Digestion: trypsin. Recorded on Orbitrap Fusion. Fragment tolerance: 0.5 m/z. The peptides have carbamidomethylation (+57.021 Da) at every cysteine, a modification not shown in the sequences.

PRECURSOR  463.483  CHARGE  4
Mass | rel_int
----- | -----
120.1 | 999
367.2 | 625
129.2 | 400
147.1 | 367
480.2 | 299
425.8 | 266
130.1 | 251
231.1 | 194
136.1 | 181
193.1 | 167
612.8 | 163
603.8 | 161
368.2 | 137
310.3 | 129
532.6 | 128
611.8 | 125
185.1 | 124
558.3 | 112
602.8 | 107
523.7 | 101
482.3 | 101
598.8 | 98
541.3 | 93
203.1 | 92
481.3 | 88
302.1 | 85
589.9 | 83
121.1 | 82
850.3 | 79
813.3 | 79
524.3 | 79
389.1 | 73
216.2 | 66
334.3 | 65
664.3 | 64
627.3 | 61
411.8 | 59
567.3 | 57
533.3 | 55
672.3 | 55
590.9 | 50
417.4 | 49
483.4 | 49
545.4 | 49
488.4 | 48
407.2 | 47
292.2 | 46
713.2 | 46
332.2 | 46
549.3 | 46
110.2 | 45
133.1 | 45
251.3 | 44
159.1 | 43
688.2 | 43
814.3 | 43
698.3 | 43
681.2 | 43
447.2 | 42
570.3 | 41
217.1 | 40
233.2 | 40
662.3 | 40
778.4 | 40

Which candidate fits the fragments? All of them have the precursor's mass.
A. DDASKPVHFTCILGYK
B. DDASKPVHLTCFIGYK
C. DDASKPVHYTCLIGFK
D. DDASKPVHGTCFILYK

B, which is DDASKPVHLTCFIGYK. Matching the b and y ions to the spectrum gives 14 for A, 17 for B, 10 for C and 11 for D.

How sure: 0.99
Labelled peaks:
110.2 → immonium H
120.1 → immonium F
129.2 → y1-H2O
136.1 → immonium Y
147.1 → y1
203.1 → a2
231.1 → b2
292.2 → y2-H2O
302.1 → b3
310.3 → y2
367.2 → y3
368.2 → y3+i
389.1 → b4
425.8 → b8^2
480.2 → y4
481.3 → y4+i
482.3 → b9^2
541.3 → y14^3
603.8 → b11-H2O^2
612.8 → b11^2
627.3 → y5